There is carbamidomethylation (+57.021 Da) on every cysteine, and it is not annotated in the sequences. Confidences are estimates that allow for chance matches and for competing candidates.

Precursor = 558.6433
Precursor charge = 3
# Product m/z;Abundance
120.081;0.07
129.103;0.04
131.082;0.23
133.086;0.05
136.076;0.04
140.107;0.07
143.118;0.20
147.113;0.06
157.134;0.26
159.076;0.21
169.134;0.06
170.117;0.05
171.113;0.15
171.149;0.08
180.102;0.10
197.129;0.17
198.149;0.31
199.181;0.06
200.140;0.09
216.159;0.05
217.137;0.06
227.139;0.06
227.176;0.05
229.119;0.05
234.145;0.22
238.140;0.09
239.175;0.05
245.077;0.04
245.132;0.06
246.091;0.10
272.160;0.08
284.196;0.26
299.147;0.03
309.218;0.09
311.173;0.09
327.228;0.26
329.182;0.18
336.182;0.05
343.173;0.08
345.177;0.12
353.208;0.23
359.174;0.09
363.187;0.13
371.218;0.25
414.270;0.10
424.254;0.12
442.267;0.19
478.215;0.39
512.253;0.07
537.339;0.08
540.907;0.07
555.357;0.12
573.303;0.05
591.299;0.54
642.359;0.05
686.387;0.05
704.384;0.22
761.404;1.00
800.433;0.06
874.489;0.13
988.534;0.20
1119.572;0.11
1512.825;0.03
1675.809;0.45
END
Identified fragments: y1 +K at 147.113, y2 +S at 234.145, y3 +E at 363.187, y4 +D at 478.215, y5 +I at 591.299, y6 +L at 704.384, y7 +G at 761.404, y8 +L at 874.489, y9 +N at 988.534, y10 +M at 1119.572, b2 +SA at 159.076, b3 +I at 272.160, b4 +G at 329.182, b5 +I at 442.267, b7 +LM at 686.387, b8 +N at 800.433, y1-H2O at 129.103, y3-H2O at 345.177, b4-H2O at 311.173, b5-H2O at 424.254, b6-H2O at 537.339, a2 at 131.082, a5 at 414.270, IG-CO internal at 143.118, IG internal at 171.113, IL-CO internal at 199.181, LM-CO internal at 217.137, IL internal at 227.176, ID internal at 229.119, DE internal at 245.077, LM internal at 245.132, MN internal at 246.091, IGI internal at 284.196, LMN internal at 359.174
Best hit: SAIGILMNLGLIDESK
Confidence: 99%
Modified residues: none; Theoretical neutral mass: 1672.9070 Da; Order taken from the database: S1-A2

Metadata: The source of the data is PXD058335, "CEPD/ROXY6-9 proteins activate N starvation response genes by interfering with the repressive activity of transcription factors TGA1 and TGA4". The sample analysed here came from Arabidopsis thaliana. Sample details: strain: Col-0; material: root; treatment: biotin 150 µM, 1 h; extract: streptavidin pull-down of biotinylated proteins. Proteins were subjected to digestion with trypsin. Acquisition was done on Q Exactive HF. Note that fragments of known charge are reported as if singly charged.